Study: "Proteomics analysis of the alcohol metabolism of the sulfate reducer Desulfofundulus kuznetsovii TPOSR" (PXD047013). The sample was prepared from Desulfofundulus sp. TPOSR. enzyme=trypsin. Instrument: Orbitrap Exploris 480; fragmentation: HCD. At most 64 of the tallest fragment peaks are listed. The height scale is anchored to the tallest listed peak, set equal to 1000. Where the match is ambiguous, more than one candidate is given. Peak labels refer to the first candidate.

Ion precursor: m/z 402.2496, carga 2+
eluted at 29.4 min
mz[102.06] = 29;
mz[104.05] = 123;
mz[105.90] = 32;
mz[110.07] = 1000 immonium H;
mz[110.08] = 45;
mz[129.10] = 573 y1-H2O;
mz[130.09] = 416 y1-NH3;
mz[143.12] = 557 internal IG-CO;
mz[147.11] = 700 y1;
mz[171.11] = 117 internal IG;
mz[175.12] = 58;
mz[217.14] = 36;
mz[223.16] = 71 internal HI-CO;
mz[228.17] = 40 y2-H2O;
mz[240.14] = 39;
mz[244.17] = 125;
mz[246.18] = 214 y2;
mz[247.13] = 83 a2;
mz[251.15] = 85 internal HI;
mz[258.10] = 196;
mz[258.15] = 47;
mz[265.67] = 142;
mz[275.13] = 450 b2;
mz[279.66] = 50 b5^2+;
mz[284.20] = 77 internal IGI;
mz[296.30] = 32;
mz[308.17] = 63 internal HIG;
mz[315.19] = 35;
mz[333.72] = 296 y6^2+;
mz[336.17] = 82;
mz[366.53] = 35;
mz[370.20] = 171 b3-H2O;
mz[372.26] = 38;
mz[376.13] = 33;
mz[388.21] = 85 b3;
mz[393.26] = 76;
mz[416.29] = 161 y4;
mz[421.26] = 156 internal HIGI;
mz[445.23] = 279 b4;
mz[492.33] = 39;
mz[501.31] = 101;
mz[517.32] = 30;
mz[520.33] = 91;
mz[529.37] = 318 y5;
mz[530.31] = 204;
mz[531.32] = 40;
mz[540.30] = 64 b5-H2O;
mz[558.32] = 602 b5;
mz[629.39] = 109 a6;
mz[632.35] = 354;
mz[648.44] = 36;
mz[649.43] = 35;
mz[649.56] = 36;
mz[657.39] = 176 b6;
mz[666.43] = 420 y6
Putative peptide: HHIGIVK
Assignment confidence: 0.99
Modifications: none
Theoretical neutral mass: 802.4814 Da
Intensity explained: 77%
Bond coverage: 6 of 6
Precursor neutral mass: 802.485 Da
Peptide ends: one end was not made by the enzyme
Order not fixed by the main ion series: none